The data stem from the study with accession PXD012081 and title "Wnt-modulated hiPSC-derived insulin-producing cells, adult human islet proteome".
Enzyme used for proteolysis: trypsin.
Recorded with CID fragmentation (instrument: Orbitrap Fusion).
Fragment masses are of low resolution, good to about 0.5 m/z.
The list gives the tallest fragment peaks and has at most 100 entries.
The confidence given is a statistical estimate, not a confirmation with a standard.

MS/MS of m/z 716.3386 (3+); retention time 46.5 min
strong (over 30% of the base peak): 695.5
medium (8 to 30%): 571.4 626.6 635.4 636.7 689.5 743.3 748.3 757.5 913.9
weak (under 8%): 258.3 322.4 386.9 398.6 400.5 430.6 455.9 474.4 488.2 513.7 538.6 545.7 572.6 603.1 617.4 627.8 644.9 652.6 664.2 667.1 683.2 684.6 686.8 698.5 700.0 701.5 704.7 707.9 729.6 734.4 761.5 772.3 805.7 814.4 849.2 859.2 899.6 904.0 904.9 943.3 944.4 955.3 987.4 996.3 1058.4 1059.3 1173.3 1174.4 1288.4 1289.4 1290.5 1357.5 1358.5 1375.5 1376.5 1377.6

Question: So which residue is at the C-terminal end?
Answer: Arginine, written R.

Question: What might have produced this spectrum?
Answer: (tmt)-GIIIMGEDDDSHPSEM(ox)R
P(correct): 0.99

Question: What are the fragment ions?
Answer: 322.4 is y2+; 603.1 is y10++; 626.6 is b4+; 627.8 is b4+ M+1; 635.4 is y5+; 695.5 is y12++; 757.5 is b5+; 772.3 is y6+; 913.9 is b15++

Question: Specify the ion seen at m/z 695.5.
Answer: The annotation at m/z 695.5 is y12++, which stands for the last 12 residues (GEDDDSHPSEMR), charge 2+.

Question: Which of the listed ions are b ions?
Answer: b4, b5 and b15.

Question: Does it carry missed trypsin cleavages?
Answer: None.

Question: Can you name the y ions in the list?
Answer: y2, y5, y6, y10 and y12.